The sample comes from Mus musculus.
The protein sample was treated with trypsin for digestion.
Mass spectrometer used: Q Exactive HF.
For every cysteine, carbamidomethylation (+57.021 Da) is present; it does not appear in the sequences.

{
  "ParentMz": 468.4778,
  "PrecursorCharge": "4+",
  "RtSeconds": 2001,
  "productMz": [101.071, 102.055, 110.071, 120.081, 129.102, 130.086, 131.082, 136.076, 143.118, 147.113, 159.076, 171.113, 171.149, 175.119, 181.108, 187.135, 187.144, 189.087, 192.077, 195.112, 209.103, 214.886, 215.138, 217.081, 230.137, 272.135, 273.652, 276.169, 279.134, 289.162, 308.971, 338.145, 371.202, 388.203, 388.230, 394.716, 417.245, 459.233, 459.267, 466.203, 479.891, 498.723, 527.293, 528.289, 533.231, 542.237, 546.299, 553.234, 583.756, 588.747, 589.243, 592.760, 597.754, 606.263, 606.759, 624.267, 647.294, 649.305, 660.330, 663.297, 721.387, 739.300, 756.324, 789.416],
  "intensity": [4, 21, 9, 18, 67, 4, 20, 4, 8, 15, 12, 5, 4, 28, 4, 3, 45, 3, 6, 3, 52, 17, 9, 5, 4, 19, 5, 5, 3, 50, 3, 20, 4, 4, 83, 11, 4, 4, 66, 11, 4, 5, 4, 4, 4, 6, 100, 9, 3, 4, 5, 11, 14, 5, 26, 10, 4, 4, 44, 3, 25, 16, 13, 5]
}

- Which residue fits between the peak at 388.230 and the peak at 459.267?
  A gap of 71.037 fits alanine (A), residue mass 71.037.

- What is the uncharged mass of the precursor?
  (m/z − 1.00728) × 4 = 1869.882 Da.

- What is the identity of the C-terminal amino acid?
  It is arginine (R).

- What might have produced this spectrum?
  AHEQSADKESELSAVNR (prob. 0.99)

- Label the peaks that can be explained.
  y1 175.119
y2 289.162
y3 388.230
y4 459.267
y4++ 230.137
y5 546.299
y5++ 273.652
y7++ 394.716
b2 209.103
b3 338.145
b4 466.203
b5 553.234
b6 624.267
b7 739.300
b9++ 498.723
b10++ 542.237
b11++ 606.759
b12++ 663.297
y2-NH3 272.135
y3-NH3 371.202
y5-H2O 528.289
b6-H2O 606.263
b10-H2O++ 533.231
b11-H2O++ 597.754
a2 181.108
internal-SA-CO 131.082
internal-AV-CO 143.118
internal-SA 159.076
internal-AV 171.113
internal-ES-CO 189.087
internal-ES 217.081
Imm-Q 101.071
Imm-E 102.055
Imm-H 110.071

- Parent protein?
  Rho GTPase-activating protein 21 (Arhgap21, Q6DFV3), residues 1808 to 1824.

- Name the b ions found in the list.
  b2, b3, b4, b5, b6, b7, b9, b10, b11 and b12.